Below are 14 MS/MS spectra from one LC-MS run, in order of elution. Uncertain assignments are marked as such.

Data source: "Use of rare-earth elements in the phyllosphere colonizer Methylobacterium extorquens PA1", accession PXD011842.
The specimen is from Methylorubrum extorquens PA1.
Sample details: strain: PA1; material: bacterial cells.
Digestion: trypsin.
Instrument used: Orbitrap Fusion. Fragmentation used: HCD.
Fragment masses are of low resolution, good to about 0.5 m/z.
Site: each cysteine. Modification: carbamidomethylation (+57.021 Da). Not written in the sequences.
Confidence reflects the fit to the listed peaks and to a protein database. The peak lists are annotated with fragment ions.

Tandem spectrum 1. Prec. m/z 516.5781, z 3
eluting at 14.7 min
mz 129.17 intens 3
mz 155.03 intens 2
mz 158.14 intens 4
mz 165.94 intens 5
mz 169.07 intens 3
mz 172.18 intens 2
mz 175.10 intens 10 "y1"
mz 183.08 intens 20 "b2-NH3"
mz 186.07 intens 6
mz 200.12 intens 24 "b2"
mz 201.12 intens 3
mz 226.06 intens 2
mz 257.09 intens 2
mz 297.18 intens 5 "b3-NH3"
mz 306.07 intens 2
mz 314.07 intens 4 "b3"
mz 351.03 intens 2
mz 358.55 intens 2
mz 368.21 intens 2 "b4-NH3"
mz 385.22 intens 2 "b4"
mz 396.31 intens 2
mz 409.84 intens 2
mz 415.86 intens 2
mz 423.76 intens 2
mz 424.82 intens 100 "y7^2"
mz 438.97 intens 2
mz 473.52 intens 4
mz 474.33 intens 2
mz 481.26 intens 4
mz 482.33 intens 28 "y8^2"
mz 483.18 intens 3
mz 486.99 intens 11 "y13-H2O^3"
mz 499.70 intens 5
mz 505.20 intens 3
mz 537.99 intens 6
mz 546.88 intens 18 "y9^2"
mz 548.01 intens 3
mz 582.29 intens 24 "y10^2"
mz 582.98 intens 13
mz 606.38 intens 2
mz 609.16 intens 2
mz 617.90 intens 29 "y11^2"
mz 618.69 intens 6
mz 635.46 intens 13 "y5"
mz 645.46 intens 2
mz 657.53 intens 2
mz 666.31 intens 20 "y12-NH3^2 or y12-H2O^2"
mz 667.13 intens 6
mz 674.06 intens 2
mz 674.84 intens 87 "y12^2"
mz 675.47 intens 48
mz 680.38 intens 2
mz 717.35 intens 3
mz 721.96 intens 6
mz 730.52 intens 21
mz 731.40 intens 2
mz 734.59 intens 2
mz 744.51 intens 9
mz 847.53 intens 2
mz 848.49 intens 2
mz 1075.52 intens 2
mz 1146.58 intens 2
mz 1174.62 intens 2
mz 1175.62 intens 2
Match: AQNAAEN[Deamidated]GRPYAER
Estimated confidence: very high, 99%
Elemental formula: C63H98N22O24; Explained intensity: 65%; Bonds covered: 8 of 13; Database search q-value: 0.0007; Protein match: ATP synthase gamma chain (atpG, A9W2R2)

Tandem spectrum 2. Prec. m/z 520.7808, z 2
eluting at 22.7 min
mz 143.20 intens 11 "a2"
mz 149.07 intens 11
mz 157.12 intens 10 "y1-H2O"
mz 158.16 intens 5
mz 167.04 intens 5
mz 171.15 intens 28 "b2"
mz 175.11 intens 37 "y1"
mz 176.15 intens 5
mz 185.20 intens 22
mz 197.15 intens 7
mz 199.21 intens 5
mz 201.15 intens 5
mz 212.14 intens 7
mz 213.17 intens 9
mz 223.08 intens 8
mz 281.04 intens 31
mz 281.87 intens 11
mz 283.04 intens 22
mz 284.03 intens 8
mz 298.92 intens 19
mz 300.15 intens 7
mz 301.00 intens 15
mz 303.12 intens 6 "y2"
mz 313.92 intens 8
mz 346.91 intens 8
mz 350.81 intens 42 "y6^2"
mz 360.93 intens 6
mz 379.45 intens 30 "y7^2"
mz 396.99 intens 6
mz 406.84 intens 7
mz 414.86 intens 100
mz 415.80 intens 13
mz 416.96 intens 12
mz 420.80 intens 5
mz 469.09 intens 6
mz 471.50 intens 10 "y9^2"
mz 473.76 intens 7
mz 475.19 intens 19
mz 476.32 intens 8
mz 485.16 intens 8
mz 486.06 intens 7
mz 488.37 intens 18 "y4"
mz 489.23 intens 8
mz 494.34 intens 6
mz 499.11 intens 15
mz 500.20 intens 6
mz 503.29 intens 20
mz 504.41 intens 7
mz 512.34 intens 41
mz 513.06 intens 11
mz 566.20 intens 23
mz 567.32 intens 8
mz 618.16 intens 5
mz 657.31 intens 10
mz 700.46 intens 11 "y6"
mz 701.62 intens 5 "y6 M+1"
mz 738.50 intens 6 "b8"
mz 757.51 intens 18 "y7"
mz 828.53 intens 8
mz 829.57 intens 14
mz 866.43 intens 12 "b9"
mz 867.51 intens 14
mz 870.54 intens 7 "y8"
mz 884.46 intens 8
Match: VALGPN[Deamidated]GQQR
Estimated confidence: moderate, 65%
Other contenders: HKMRANGAR (very low, 5%)
The fragments do not clearly separate these candidates.

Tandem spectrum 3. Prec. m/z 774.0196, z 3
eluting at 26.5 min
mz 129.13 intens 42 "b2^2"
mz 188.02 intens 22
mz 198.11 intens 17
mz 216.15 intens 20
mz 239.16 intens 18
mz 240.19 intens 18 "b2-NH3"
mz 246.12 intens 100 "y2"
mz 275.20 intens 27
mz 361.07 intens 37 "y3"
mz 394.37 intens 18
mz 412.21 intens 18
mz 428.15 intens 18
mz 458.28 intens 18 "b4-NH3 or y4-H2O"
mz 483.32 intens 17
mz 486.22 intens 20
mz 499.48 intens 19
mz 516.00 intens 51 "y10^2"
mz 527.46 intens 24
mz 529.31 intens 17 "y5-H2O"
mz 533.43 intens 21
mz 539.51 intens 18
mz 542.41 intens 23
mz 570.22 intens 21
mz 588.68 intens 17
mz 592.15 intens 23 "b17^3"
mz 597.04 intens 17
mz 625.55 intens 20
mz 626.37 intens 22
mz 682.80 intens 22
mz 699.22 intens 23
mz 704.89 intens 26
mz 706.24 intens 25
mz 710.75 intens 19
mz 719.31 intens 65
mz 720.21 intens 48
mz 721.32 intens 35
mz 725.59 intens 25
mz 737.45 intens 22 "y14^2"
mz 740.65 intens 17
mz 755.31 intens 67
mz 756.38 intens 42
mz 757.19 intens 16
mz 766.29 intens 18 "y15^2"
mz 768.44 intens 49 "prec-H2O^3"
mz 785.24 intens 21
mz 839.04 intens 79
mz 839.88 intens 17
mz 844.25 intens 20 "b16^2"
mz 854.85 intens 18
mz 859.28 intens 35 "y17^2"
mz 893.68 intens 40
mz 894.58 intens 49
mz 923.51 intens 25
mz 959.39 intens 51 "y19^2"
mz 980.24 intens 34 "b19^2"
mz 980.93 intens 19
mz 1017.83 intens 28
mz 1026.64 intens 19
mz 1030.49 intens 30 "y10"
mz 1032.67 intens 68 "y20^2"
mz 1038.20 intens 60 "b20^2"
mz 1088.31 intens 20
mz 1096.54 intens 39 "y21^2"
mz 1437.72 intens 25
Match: KQFAESVGENTVHGSDSADN[Deamidated]AR
Estimated confidence: very high, 98%
Elemental formula: C94H146N30O39; Explained intensity: 38%; Bonds covered: 11 of 21; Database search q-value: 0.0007; Protein match: Nucleoside diphosphate kinase (ndk, A9W4A4)

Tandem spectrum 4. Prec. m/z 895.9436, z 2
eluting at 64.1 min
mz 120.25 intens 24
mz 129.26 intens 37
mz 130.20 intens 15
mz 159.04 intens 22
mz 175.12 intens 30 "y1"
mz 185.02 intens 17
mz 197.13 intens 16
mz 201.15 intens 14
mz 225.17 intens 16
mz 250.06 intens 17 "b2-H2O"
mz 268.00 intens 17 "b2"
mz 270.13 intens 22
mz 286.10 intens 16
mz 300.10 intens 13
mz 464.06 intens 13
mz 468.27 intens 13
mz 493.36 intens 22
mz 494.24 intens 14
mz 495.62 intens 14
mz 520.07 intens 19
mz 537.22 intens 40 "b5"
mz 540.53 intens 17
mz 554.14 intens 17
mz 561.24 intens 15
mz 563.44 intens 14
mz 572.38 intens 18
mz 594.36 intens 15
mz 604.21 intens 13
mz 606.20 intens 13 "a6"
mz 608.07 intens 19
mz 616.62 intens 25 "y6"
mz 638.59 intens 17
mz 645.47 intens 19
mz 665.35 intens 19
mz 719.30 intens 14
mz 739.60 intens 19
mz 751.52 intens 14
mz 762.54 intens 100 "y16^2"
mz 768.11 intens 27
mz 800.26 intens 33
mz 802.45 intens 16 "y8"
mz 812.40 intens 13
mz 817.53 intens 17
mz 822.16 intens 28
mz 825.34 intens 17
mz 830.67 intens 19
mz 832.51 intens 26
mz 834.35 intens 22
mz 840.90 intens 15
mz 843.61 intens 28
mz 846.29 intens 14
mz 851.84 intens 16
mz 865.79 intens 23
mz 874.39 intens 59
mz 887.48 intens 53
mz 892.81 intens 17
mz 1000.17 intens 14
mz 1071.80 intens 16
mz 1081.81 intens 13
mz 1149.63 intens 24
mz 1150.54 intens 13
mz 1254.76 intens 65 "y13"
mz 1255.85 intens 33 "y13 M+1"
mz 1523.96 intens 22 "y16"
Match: [Carbamyl]-SHPGDPAANVADISGLAR
Estimated confidence: very low, 35%

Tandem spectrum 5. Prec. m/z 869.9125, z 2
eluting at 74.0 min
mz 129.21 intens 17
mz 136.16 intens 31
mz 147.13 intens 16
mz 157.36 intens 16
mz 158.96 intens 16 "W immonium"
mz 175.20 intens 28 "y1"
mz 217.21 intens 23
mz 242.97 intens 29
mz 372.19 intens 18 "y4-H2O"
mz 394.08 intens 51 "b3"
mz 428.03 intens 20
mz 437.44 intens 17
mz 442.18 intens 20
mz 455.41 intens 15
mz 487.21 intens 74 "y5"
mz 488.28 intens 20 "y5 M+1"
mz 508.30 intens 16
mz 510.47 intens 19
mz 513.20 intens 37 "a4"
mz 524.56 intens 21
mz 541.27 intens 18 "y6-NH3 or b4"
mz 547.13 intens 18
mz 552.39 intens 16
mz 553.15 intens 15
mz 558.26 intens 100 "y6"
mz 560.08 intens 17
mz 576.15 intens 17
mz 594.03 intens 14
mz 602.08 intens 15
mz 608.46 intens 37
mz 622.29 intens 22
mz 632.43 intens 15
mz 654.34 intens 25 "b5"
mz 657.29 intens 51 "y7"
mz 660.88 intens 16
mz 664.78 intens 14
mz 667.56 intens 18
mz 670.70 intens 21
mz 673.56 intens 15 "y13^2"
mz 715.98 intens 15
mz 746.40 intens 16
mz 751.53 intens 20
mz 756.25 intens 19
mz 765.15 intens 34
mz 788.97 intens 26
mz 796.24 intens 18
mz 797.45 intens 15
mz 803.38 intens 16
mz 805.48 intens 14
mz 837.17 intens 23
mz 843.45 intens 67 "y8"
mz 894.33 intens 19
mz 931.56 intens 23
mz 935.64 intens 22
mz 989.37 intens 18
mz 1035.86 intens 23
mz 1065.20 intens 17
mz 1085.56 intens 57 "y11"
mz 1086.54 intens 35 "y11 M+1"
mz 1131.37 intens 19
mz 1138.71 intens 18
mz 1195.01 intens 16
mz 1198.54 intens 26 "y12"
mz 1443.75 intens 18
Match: YDN[Deamidated]FIGGQWVAPASGR
Estimated confidence: high, 95%
Elemental formula: C79H111N21O24; Explained intensity: 41%; Bonds covered: 8 of 15; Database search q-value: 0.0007; Protein match: Aldehyde dehydrogenase (aldA, A0A1S1P1Q5)

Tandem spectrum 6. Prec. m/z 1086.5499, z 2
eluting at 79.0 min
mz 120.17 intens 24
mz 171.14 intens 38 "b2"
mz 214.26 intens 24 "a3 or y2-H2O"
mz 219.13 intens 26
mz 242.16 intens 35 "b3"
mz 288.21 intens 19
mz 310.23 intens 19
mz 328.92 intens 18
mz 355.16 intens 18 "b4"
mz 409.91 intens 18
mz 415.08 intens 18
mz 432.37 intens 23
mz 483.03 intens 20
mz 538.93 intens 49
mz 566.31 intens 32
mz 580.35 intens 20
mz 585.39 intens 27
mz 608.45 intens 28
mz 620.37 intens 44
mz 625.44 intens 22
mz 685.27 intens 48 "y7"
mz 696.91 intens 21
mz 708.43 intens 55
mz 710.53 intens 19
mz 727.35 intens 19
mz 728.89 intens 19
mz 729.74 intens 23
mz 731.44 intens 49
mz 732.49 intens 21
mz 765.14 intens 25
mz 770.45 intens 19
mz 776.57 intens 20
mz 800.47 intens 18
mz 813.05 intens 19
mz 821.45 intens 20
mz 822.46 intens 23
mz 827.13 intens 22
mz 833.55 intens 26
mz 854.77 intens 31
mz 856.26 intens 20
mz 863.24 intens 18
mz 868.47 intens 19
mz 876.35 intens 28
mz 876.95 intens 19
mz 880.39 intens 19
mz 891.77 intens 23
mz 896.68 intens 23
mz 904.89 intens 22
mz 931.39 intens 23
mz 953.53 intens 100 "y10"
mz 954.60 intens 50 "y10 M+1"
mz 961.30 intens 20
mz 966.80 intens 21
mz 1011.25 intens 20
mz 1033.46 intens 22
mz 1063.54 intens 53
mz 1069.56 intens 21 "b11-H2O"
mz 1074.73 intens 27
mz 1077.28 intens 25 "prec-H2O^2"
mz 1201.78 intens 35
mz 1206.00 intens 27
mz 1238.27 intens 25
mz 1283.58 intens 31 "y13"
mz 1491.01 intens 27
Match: LGALLADAYAQMPGNPGVEAGR picked at isotope +1
Estimated confidence: high, 85%
Elemental formula: C94H151N27O30S; Explained intensity: 23%; Bonds covered: 6 of 21; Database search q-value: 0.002

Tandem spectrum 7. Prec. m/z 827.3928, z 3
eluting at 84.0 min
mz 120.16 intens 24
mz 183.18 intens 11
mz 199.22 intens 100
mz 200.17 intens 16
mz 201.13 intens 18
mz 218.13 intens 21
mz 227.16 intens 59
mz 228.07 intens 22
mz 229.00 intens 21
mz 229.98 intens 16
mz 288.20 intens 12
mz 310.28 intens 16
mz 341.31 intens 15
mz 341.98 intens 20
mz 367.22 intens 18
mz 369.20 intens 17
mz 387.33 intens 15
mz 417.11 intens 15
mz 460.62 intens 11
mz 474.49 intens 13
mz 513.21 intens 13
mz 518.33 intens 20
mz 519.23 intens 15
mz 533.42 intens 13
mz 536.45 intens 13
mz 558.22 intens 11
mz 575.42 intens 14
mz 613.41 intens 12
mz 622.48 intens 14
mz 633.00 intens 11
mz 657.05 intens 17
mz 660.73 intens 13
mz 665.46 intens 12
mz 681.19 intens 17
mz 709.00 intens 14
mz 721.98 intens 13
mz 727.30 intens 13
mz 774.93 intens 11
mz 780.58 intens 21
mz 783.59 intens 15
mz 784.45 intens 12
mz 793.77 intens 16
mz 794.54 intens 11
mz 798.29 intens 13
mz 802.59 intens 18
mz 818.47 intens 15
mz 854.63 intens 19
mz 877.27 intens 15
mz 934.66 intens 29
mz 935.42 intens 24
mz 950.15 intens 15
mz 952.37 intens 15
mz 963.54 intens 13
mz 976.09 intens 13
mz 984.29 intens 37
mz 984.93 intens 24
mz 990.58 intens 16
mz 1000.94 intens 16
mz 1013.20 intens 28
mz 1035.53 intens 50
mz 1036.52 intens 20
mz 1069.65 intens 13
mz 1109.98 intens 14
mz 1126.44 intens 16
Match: not identified

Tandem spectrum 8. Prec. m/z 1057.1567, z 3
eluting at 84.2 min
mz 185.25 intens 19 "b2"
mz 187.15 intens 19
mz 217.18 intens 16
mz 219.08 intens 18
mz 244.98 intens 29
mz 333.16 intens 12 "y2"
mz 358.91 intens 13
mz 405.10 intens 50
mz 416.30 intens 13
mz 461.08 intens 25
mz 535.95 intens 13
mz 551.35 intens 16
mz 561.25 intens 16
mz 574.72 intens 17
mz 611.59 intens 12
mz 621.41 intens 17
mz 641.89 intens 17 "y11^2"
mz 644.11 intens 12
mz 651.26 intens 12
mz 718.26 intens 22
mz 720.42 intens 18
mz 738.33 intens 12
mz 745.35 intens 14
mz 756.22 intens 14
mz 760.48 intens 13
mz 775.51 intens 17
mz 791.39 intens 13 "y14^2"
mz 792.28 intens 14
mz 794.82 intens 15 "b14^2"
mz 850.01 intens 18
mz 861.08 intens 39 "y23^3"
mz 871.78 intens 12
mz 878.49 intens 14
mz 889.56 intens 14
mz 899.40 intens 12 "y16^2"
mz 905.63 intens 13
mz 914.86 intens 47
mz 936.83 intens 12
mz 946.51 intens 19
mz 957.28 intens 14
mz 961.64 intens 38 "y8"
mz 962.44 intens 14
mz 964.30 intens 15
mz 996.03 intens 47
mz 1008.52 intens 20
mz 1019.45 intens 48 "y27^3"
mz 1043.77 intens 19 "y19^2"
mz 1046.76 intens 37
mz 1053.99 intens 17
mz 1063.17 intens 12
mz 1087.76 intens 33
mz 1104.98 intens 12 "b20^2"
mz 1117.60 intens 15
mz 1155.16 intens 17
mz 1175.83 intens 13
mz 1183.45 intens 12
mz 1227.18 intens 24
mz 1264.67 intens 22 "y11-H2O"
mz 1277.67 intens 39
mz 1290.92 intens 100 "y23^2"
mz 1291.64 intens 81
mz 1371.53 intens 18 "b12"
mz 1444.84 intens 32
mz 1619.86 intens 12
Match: IAPFCPYFSACGGCAVQHLAPAPYAEWK picked at isotope +1
Estimated confidence: very low, 30%
Other contenders: IAPFCPYFSACGGCAVQ[Deamidated]HLAPAPYAEWK (very low, 20%)
The extra dalton could be deamidation or an isotope peak.

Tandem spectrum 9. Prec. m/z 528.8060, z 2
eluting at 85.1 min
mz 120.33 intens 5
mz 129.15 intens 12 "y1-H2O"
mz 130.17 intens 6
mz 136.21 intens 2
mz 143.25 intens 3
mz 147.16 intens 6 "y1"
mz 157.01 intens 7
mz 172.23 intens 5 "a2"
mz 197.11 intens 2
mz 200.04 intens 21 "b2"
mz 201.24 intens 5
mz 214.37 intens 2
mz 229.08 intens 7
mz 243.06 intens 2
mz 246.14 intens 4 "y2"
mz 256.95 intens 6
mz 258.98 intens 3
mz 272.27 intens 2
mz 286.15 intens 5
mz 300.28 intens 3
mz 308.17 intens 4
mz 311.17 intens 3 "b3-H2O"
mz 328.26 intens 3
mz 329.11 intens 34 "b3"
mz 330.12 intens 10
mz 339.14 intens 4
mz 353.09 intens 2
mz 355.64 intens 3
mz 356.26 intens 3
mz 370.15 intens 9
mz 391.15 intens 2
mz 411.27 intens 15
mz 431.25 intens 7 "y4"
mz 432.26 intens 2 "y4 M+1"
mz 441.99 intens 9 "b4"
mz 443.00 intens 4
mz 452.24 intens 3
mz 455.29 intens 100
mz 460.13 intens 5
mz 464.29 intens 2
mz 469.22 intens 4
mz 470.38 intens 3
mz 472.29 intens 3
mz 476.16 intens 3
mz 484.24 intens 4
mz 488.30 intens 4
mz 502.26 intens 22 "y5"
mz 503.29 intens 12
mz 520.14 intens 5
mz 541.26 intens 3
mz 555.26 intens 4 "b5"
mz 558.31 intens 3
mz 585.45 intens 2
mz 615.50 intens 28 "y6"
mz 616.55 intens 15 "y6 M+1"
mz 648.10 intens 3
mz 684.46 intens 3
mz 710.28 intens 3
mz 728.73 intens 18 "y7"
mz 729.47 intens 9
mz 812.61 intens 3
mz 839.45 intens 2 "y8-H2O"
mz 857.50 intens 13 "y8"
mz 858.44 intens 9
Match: [Carbamyl]-GVELLANAVK
Estimated confidence: high, 85%
Elemental formula: C46H81N13O15; Explained intensity: 40%; Bonds covered: 7 of 9; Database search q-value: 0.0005; Protein match: 60 kDa chaperonin (TK0001_5830, A0A2N9AYJ1)

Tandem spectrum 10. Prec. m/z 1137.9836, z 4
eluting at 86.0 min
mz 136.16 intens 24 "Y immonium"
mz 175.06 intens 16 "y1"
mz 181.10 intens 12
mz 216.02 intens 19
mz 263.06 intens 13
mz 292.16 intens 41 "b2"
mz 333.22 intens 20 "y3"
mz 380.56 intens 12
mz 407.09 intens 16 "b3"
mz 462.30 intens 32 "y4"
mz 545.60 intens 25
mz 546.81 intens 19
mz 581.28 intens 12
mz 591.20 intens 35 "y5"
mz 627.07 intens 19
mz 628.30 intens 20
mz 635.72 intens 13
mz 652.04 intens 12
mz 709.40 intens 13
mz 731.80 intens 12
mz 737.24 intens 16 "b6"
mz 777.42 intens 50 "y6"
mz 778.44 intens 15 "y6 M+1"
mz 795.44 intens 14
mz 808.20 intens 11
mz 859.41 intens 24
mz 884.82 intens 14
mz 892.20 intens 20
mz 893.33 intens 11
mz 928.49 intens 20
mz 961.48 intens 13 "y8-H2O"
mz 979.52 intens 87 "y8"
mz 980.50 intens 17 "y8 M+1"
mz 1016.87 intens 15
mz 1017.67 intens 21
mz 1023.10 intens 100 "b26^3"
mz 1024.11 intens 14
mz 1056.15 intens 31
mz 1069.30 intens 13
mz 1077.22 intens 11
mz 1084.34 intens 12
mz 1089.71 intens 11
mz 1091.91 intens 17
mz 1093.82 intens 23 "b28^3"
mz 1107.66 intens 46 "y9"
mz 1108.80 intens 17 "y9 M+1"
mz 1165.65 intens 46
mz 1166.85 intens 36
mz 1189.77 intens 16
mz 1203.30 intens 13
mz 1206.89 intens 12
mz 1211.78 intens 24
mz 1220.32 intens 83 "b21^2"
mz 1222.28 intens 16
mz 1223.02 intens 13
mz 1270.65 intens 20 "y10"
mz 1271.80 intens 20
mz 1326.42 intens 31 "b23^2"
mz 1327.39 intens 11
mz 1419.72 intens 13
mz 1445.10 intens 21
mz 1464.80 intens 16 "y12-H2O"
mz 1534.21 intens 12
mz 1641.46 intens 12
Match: CMDCGIPFCHGPTGCPVHNQIPDWNDLVYQSDWEEASR picked at isotope +1
Estimated confidence: moderate, 75%
Other contenders: CMDCGIPFCHGPTGCPVHN[Deamidated]QIPDWNDLVYQSDWEEASR (very low, 5%)
The extra dalton could be deamidation or an isotope peak.

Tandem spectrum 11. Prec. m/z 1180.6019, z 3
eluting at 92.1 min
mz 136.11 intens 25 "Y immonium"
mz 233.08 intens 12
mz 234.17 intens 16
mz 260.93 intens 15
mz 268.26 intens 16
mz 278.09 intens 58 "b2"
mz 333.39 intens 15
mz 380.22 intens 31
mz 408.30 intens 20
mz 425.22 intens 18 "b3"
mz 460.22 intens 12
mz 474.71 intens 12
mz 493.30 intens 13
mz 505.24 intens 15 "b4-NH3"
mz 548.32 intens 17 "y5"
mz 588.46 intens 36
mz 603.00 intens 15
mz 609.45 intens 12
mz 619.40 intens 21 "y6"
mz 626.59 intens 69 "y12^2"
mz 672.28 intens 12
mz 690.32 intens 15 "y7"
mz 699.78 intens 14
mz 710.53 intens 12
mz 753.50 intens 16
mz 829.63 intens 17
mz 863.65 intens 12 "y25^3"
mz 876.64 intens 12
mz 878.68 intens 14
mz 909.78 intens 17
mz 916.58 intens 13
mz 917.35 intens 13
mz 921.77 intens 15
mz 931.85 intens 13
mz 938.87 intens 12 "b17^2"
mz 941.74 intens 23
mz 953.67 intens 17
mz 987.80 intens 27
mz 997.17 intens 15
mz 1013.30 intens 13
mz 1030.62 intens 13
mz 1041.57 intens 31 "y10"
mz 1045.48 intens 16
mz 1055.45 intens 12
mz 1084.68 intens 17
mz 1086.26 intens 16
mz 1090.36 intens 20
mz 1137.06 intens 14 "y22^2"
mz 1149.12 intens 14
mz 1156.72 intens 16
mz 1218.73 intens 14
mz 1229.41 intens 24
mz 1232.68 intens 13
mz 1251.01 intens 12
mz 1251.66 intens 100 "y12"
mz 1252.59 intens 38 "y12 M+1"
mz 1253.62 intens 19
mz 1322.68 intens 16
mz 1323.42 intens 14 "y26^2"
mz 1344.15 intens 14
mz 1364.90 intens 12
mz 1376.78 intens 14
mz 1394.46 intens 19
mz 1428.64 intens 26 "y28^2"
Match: YNFPYPIGSVQ[Deamidated]KPNVGIVNSIPIGYMAAGNTTR
Estimated confidence: very low, 30%
Other contenders: YNFPYPIGSVQKPN[Deamidated]VGIVNSIPIGYMAAGNTTR (very low, 20%); YNFPYPIGSVQKPNVGIVN[Deamidated]SIPIGYMAAGNTTR (very low, 15%)
The peaks do not settle the modification site.

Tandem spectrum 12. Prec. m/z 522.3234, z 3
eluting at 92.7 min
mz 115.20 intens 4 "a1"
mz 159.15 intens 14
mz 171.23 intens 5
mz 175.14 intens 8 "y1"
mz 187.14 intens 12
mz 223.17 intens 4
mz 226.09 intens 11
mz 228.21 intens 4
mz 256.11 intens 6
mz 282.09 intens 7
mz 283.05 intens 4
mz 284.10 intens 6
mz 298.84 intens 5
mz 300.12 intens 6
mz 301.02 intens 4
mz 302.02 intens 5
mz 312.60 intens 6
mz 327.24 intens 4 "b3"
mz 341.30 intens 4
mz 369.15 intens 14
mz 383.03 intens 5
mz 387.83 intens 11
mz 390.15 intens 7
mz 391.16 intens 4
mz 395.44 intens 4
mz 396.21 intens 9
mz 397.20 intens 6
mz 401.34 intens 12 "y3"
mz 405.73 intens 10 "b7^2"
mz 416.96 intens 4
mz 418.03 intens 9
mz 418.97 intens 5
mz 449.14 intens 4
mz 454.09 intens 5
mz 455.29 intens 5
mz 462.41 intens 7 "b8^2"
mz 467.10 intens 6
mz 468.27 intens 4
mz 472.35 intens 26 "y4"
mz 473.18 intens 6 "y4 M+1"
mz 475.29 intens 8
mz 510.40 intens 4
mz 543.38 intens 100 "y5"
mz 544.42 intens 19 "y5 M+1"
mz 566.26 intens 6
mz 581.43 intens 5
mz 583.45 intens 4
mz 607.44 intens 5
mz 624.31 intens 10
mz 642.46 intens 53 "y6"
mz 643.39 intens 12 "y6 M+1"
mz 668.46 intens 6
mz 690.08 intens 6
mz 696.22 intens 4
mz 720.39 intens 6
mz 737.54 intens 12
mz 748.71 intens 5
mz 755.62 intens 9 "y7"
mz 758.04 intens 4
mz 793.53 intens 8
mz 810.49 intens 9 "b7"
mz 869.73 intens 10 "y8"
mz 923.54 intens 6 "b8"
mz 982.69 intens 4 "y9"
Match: [Carbamyl]-VSPQKLNLVAALIR
Estimated confidence: moderate, 65%
Other contenders: VSPQK[Carbamyl]LNLVAALIR (very low, 10%)
The peaks do not settle the modification site.

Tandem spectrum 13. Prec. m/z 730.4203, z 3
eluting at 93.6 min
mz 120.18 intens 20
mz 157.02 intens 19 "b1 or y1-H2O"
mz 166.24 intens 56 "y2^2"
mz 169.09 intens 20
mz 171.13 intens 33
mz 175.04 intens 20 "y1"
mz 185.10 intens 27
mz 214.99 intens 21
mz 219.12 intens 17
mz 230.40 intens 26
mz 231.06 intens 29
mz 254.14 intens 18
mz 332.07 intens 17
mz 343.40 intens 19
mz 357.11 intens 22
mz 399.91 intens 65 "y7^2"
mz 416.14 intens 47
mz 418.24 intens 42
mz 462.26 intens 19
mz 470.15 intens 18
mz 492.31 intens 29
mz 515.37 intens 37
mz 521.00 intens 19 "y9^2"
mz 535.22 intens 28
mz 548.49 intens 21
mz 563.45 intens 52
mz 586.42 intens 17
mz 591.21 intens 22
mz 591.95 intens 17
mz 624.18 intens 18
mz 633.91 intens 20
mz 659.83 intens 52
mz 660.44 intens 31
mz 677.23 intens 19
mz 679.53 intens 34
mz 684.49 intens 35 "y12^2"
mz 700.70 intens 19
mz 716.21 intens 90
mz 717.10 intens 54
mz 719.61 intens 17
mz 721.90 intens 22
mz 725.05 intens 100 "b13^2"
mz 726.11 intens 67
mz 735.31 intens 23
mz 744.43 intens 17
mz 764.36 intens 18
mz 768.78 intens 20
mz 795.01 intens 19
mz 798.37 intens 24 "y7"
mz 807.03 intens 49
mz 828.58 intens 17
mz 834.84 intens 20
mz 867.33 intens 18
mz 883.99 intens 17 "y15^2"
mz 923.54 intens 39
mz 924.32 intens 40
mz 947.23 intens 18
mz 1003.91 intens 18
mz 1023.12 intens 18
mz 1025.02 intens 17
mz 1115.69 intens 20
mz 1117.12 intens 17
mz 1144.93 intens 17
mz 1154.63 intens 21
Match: [Carbamyl]-LGIPLREVEVLEGIAPERR
Estimated confidence: very low, 35%

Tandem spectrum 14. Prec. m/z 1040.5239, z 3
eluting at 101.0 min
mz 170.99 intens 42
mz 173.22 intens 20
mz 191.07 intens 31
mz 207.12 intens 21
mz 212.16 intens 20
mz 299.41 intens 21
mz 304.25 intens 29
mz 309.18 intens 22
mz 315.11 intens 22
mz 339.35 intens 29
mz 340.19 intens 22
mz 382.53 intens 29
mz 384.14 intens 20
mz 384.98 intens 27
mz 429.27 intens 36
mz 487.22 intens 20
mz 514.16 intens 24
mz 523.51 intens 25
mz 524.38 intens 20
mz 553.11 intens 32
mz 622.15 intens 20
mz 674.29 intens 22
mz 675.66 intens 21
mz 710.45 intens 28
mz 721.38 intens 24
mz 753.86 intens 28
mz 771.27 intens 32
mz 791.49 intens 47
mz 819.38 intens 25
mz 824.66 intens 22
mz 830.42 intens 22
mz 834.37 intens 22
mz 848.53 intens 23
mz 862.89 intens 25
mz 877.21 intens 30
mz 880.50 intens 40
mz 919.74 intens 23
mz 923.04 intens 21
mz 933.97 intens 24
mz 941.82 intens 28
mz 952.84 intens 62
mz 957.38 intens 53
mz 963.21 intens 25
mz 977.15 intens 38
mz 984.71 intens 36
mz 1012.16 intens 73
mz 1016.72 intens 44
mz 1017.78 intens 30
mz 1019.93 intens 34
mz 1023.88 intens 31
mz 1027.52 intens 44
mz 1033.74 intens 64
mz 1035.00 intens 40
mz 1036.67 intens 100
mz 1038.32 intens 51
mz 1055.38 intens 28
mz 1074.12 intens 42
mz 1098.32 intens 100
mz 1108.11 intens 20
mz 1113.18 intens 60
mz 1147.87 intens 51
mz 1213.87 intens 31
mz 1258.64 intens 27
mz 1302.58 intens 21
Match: no confident match